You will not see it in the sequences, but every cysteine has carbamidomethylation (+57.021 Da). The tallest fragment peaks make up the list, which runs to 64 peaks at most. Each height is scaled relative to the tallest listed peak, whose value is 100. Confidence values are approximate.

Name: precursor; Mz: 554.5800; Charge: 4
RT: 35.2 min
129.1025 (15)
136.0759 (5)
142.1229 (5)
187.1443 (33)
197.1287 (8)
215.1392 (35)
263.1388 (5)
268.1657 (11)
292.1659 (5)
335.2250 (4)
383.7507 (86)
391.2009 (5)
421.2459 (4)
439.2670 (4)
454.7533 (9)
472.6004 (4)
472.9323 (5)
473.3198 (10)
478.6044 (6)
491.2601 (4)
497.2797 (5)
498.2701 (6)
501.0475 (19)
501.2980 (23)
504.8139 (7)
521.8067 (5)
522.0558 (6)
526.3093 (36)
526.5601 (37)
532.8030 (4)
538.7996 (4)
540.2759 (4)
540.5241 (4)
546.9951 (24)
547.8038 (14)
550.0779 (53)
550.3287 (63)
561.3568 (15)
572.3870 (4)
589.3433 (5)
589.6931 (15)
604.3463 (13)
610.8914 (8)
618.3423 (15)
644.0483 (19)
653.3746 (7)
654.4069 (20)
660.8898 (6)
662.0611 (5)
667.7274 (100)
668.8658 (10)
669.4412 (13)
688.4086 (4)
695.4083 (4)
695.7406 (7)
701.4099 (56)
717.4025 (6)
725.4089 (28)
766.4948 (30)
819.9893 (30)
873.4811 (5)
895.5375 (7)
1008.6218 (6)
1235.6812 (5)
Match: ITAYKPPHSVILEPPVLKGR, probability 99%
Formula: C104H171N27O26
Precursor error: +0.9 ppm
Intensity explained: 85%
Bonds covered: 15 of 19
Matched peaks: Imm-Y = 136.0759, a2+ = 187.1443, b2-H2O+ = 197.1287, b2+ = 215.1392, b3-H2O+ = 268.1657, int YK = 292.1659, y6++ = 335.2250, y7++ = 383.7507, y8-H2O++ = 439.2670, b8++ = 454.7533, y4+ = 473.3198, b9++ = 498.2701, y18++++ = 501.0475, y18++++ 13C = 501.2980, y9++ = 504.8139, y19++++ = 526.3093, y19++++ 13C = 526.5601, b10-H2O++ = 538.7996, y15+++ = 546.9951, b10++ = 547.8038, p-H2O++++ = 550.0779, p-NH3++++ = 550.3287, y10++ = 561.3568, y5+ = 572.3870, y16+++ = 589.6931, b11++ = 604.3463, y11++ = 610.8914, y17+++ = 644.0483, y12++ = 654.4069, b12++ = 660.8898, b18+++ = 662.0611, y18+++ = 667.7274, y6+ = 669.4412, y19+++ = 701.4099, b13++ = 725.4089, y7+ = 766.4948, y15++ = 819.9893, y8+ = 895.5375, y9+ = 1008.6218

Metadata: The sample: run type: standard. Fragmentation used: HCD. Source: synthetic peptides.